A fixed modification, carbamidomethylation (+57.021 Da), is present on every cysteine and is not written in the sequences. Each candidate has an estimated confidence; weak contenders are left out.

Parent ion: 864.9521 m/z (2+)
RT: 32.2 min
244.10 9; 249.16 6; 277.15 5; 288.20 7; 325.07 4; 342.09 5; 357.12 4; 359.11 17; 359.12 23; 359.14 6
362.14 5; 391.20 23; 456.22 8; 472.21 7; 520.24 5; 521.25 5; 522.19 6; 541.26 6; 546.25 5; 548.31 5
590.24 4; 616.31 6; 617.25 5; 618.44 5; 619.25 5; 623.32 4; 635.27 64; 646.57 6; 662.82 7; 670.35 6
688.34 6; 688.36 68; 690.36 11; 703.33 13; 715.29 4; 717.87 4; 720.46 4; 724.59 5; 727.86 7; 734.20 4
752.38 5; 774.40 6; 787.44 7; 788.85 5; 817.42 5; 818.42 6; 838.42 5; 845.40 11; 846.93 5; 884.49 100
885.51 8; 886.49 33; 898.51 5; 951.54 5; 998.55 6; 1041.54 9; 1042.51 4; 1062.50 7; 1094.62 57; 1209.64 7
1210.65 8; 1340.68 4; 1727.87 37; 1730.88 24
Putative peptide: YLNEDPLPVPSSELR
Probability: 90%
Modified residues: none; Formula: C77H121N19O26; Precursor error: +9.6 ppm; Bond coverage: 8 of 14; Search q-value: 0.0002; Measured neutral mass: 1727.890 Da; Order not shown by the fragments: Y1-L2, P6-L7, P10-E13, L14-R15
Fragment matches:
- a2, 249.16
- b2, 277.15
- y2, 288.20
- b3, 391.20
- b4, 520.24
- b5-H2O, 617.25
- b5, 635.27
- y6-H2O, 670.35
- y6, 688.36
- b6-NH3, 715.29
- y13-H2O(2+), 717.87
- y14-H2O(2+), 774.40
- y7, 787.44
- b7, 845.40
- y8, 884.49
- b9, 1041.54
- y10, 1094.62
- y11, 1209.64
- y11 M+1, 1210.65

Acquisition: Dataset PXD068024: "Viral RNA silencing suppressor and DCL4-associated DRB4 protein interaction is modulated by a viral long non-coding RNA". The specimen is from Nicotiana benthamiana. The sample: material: leaf; treatment: TurboID-EYFP-p14 (bait); extract: streptavidin enrichment of biotinylated proteins; dose: 200 µM biotin; time: 40 h post-infiltration plus 6 h biotin; method: timsTOF Pro 2, DDA. Proteolysis: trypsin.